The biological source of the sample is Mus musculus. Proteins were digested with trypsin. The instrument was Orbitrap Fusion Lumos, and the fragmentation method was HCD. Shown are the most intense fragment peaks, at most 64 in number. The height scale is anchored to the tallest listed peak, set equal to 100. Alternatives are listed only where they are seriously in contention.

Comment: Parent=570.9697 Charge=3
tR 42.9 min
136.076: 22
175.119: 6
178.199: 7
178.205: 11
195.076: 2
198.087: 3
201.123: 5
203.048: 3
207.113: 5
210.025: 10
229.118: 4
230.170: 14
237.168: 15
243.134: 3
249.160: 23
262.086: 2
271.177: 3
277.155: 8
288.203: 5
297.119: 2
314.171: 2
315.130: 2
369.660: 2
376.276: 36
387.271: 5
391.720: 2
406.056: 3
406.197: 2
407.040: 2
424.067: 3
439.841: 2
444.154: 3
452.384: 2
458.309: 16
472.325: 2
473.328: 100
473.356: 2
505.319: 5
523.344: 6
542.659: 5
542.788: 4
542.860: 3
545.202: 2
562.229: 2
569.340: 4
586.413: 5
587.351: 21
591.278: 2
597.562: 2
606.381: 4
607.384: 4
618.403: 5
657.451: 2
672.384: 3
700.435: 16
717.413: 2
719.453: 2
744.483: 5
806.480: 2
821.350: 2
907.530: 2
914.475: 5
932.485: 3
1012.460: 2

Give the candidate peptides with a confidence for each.
YLEANM[Oxidation]TQSALPK[TMT6plex], probability 99%

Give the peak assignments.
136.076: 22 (imm. Y)
175.119: 6 (unknown)
178.199: 7 (unknown)
178.205: 11 (unknown)
195.076: 2 (unknown)
198.087: 3 (unknown)
201.123: 5 (unknown)
203.048: 3 (unknown)
207.113: 5 (unknown)
210.025: 10 (unknown)
229.118: 4 (unknown)
230.170: 14 (intact tag)
237.168: 15 (y2++)
243.134: 3 (int. LE)
249.160: 23 (a2+)
262.086: 2 (int. NM[Oxidation])
271.177: 3 (unknown)
277.155: 8 (b2+)
288.203: 5 (unknown)
297.119: 2 (int. EAN-H2O)
314.171: 2 (int. LEA)
315.130: 2 (int. EAN)
369.660: 2 (unknown)
376.276: 36 (y1+)
387.271: 5 (unknown)
391.720: 2 (unknown)
406.056: 3 (unknown)
406.197: 2 (b3+)
407.040: 2 (unknown)
424.067: 3 (unknown)
439.841: 2 (unknown)
444.154: 3 (unknown)
452.384: 2 (unknown)
458.309: 16 (unknown)
472.325: 2 (unknown)
473.328: 100 (y2+)
473.356: 2 (unknown)
505.319: 5 (unknown)
523.344: 6 (unknown)
542.659: 5 (unknown)
542.788: 4 (unknown)
542.860: 3 (unknown)
545.202: 2 (unknown)
562.229: 2 (unknown)
569.340: 4 (unknown)
586.413: 5 (y3+)
587.351: 21 (unknown)
591.278: 2 (b5+)
597.562: 2 (unknown)
606.381: 4 (unknown)
607.384: 4 (unknown)
618.403: 5 (unknown)
657.451: 2 (y4+)
672.384: 3 (unknown)
700.435: 16 (unknown)
717.413: 2 (unknown)
719.453: 2 (unknown)
744.483: 5 (y5+)
806.480: 2 (unknown)
821.350: 2 (b7-H2O+)
907.530: 2 (unknown)
914.475: 5 (unknown)
932.485: 3 (unknown)
1012.460: 2 (unknown)

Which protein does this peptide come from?
Obg-like ATPase 1 (Ola1, Q9CZ30), residues 282 to 294.